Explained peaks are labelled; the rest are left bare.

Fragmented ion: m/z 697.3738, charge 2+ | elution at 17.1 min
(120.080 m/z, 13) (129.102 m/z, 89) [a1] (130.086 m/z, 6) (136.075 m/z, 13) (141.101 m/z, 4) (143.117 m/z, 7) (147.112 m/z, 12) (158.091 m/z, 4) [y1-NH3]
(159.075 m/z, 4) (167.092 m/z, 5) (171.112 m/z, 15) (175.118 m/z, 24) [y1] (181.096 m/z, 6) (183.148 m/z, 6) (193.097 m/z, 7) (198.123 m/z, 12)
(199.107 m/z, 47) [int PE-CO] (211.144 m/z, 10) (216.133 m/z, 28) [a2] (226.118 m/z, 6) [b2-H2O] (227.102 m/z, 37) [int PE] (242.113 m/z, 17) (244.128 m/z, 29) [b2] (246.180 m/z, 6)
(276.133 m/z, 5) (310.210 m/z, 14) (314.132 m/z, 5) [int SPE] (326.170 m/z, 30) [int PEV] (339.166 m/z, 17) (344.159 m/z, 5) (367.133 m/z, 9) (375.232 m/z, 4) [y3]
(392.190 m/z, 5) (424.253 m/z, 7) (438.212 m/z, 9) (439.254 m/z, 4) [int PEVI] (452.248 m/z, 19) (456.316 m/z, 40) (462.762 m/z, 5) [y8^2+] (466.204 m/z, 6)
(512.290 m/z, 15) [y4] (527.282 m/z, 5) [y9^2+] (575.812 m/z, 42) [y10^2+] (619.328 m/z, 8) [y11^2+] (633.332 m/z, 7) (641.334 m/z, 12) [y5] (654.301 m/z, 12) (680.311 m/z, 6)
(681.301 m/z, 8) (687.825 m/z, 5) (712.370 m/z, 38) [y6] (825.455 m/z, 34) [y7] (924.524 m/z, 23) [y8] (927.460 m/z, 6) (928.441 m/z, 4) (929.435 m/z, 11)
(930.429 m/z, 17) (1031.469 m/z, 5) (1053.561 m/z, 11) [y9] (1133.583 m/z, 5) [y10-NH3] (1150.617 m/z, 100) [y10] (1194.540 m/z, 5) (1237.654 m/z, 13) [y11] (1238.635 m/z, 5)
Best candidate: [+57.0215]-VSPEVIAEHTVR (80%)

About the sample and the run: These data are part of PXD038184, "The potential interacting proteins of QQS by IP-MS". The specimen is from Arabidopsis thaliana. Conditions of this sample: material: anthers; time: flower stage 12-15; extract: immunoprecipitate. The protein sample was treated with trypsin for digestion. Instrument and fragmentation method: LTQ, HCD.